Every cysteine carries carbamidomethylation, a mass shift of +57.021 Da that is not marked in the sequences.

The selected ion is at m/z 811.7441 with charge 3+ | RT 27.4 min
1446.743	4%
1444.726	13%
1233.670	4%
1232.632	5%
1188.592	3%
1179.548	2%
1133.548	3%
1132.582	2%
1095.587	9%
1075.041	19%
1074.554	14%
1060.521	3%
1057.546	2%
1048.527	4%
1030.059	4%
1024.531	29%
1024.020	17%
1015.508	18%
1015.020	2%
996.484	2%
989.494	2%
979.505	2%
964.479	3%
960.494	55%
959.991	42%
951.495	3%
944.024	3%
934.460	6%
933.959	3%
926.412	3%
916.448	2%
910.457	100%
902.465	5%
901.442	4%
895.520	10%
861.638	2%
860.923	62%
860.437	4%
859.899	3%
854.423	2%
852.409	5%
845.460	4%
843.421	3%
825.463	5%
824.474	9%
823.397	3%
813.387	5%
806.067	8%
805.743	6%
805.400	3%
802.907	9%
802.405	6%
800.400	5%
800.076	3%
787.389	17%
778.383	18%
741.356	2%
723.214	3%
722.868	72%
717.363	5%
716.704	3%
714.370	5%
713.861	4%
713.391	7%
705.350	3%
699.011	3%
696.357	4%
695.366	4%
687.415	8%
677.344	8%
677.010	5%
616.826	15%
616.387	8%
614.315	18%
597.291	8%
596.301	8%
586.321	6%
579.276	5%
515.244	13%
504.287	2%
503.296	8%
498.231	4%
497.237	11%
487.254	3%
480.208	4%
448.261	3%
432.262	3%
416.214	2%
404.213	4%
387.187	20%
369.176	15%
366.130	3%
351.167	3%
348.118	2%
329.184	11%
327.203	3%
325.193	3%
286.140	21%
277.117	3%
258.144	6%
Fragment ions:
m/z 910.457: y17²⁺
m/z 722.868: y14²⁺
m/z 860.923: y16²⁺
m/z 960.494: y18²⁺ 13C
m/z 959.991: y18²⁺
m/z 286.140: b3
m/z 387.187: b4
m/z 1015.508: y19-NH3²⁺
m/z 778.383: y15-H2O²⁺
m/z 614.315: b6
m/z 787.389: y15²⁺
m/z 1024.020: y19²⁺
m/z 616.826: y12²⁺
m/z 369.176: b4-H2O
m/z 1074.554: y20²⁺
m/z 1444.726: y14
m/z 515.244: b5
m/z 329.184: internal TQV
m/z 497.237: b5-H2O
m/z 895.520: y9
m/z 1095.587: y11
m/z 824.474: y8
m/z 597.291: b6-NH3
m/z 503.296: y5
m/z 596.301: b6-H2O
m/z 806.067: parent-NH3³⁺
m/z 687.415: y7
m/z 616.387: y6
m/z 713.391: b7
m/z 258.144: a3
m/z 805.743: parent-H2O³⁺
m/z 586.321: a6
m/z 1232.632: y12
m/z 852.409: y16-NH3²⁺
m/z 695.366: b7-H2O
m/z 901.442: y17-H2O²⁺
m/z 696.357: b7-NH3
m/z 860.437: b8
m/z 713.861: y14-H2O²⁺
m/z 716.704: y20³⁺
m/z 277.117: internal FE
m/z 843.421: b8-NH3
m/z 448.261: y9²⁺
m/z 327.203: internal QVV
m/z 432.262: y4
m/z 705.350: b13²⁺
m/z 487.254: a5
m/z 1015.020: y19-H2O²⁺
m/z 989.494: b9
Matches:
* DGLTQVVFEPDHAEAHALAGSLR (confidence 99%)
Modifications: none
Precursor error: +0.8 ppm
Bond coverage: 16 of 22
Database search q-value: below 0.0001
Order not fixed by the main ion series: D1-L3, P10-D11, G20-R23

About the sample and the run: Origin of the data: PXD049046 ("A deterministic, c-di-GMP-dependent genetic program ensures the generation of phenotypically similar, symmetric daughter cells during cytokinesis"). Source organism: Myxococcus xanthus. The enzyme used for digestion was trypsin. MS/MS on Orbitrap Exploris 480, fragmentation by HCD.